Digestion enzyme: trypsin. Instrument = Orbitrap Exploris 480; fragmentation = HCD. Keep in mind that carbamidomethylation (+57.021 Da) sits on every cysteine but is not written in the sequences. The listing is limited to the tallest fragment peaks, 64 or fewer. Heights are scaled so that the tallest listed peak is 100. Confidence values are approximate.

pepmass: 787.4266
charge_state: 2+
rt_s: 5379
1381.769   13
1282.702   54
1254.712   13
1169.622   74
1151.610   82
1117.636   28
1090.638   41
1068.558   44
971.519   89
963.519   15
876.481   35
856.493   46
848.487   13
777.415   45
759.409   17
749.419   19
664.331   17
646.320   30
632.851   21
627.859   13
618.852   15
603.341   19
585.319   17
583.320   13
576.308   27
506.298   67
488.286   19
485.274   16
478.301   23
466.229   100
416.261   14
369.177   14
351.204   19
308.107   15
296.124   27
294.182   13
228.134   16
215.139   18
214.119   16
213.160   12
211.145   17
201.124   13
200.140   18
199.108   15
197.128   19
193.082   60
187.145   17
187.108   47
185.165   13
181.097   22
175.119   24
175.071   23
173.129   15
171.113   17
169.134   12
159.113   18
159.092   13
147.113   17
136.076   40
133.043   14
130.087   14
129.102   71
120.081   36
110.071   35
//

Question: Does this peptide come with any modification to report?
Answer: No modifications to list.

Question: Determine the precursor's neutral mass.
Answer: Using (m/z − 1.00728) × 2, the mass is 1572.839 Da.

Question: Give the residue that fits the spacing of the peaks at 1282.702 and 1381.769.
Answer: The step is 99.067; valine (V) has residue mass 99.068 and matches it.

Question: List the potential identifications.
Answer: {"KYTLPPGVDPTLVSS": "98%"}

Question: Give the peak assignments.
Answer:
466.229	int(PPGVD)
971.519	b9
1151.610	b11-H2O
1169.622	b11
506.298	b4
193.082	y2
1282.702	b12
856.493	b8
136.076	imm Y
576.308	b11-H2O++
478.301	a4
175.071	y2-H2O
632.851	b12-H2O++
488.286	b4-H2O
351.204	int(PPGV)
585.319	b11++
369.177	int(PGVD)
1381.769	b13
1254.712	a12

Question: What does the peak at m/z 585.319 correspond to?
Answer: The identity of the m/z 585.319 peak is b11++: the first 11 residues (KYTLPPGVDPT), charge 2+.

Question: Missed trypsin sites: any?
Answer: 1, namely after K1.

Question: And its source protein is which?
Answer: Heat shock protein beta-1 (HSPB1, Q3T149), residues 137 to 151.